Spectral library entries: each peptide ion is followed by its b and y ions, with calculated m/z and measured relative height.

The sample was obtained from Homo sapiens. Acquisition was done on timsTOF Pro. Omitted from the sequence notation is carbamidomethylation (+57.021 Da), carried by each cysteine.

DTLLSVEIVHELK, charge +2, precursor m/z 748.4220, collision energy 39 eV
217.082[53](b2) 260.197[48](y2) 330.166[69](b3) 389.239[38](y3)
443.250[52](b4) 526.298[75](y4) 530.282[8](b5) 625.367[83](y5)
629.350[47](b6) 738.451[44](y6) 758.393[35](b7) 867.493[100](y7)
871.477[33](b8) 966.562[71](y8) 970.546[32](b9) 1053.594[100](y9)
1166.678[55](y10) 1279.762[8](y11)

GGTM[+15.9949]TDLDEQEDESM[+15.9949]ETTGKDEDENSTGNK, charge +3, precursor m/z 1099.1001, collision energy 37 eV
216.098[68](b3) 363.133[14](b4) 419.225[42](y4) 506.257[65](y5)
579.208[69](b6) 620.300[40](y6) 647.281[81](y12²⁺) 692.292[65](b7)
748.329[54](y14²⁺) 749.342[60](y7) 807.319[21](b8) 929.884[55](y17²⁺)
936.362[29](b9) 993.412[47](y9) 994.405[48](y18²⁺) 1051.919[75](y19²⁺)
1064.420[36](b10) 1094.431[53](b20²⁺) 1108.439[12](y10) 1180.469[61](y21²⁺)
1244.991[89](y22²⁺) 1273.979[68](b23²⁺) 1302.504[11](y23²⁺) 1308.490[26](b12)
1359.046[100](y24²⁺) 1416.560[43](y25²⁺) 1467.083[25](y26²⁺)

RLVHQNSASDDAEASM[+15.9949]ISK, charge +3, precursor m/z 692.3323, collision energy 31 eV
253.664[61](b4²⁺) 317.693[87](b5²⁺) 347.229[36](y3) 369.261[64](b3)
374.714[65](b6²⁺) 418.230[74](b7²⁺) 453.749[91](b8²⁺) 494.264[29](y4)
497.265[43](b9²⁺) 506.320[100](b4) 554.778[47](b10²⁺) 581.296[18](y5)
585.253[28](y11²⁺) 612.292[51](b11²⁺) 620.772[33](y12²⁺) 634.378[36](b5)
647.810[63](b12²⁺) 652.333[31](y6) 712.332[64](b13²⁺) 747.850[31](b14²⁺)
748.421[26](b6) 781.376[40](y7) 785.339[30](y15²⁺) 791.366[25](b15²⁺)
835.453[24](b7) 852.413[24](y8) 853.868[34](y16²⁺) 864.884[38](b16²⁺)
906.490[25](b8) 921.426[25](b17²⁺) 964.942[34](b18²⁺) 967.440[24](y9)
1082.467[13](y10) 1169.499[20](y11) 1240.536[5](y12) 1294.613[21](b12)
1327.568[18](y13) 1441.611[12](y14) 1569.670[15](y15)

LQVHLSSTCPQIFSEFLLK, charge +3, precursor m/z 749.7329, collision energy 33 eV
442.250[18](y7²⁺) 478.277[36](b4) 513.755[47](b9²⁺) 520.349[51](y4)
562.282[56](b10²⁺) 591.361[44](b5) 611.348[78](y10²⁺) 626.311[56](b11²⁺)
649.392[45](y5) 678.393[56](b6) 682.853[17](b12²⁺) 691.363[44](y11²⁺)
736.424[49](y6) 765.425[56](b7) 799.903[52](b14²⁺) 866.473[44](b8)
883.492[100](y7) 885.461[8](y15²⁺) 937.959[38](b16²⁺) 996.576[21](y8)
1003.524[34](y17²⁺) 1026.504[58](b9) 1067.554[24](y18²⁺) 1123.556[34](b10)
1124.635[20](y9) 1221.688[18](y10) 1251.615[38](b11) 1364.699[8](b12)
1511.767[22](b13)

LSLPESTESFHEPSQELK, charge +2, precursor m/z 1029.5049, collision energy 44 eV
701.383[85](y6) 830.425[46](y7) 967.484[58](y8) 1201.585[100](y10)
1330.627[46](y11) 1431.675[19](y12)

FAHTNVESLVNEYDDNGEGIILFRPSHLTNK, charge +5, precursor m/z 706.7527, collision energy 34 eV
219.113[64](b2) 261.156[31](y2) 286.135[57](b5²⁺) 335.669[42](b6²⁺)
356.172[49](b3) 362.203[31](y3) 443.706[58](b8²⁺) 457.219[25](b4)
475.287[41](y4) 500.248[31](b9²⁺) 550.304[22](y9²⁺) 571.262[17](b5)
606.846[96](y10²⁺) 612.346[19](y5) 663.388[100](y11²⁺) 670.331[46](b6)
671.325[13](b12²⁺) 699.378[6](y6) 719.930[43](y12²⁺) 748.441[69](y13²⁺)
796.431[7](y7) 799.373[79](b7) 812.962[35](y14²⁺) 841.473[47](y15²⁺)
867.884[31](b15²⁺) 886.405[41](b8) 898.494[33](y16²⁺) 952.532[33](y8)
953.416[47](b17²⁺) 956.008[58](y17²⁺) 999.489[30](b9) 1013.521[34](y18²⁺)
1046.448[29](b19²⁺) 1095.053[47](y19²⁺) 1098.558[28](b10) 1099.601[23](y9)
1159.532[43](b21²⁺) 1159.574[16](y20²⁺) 1212.685[14](y10) 1216.596[60](y21²⁺)
1341.643[25](b12)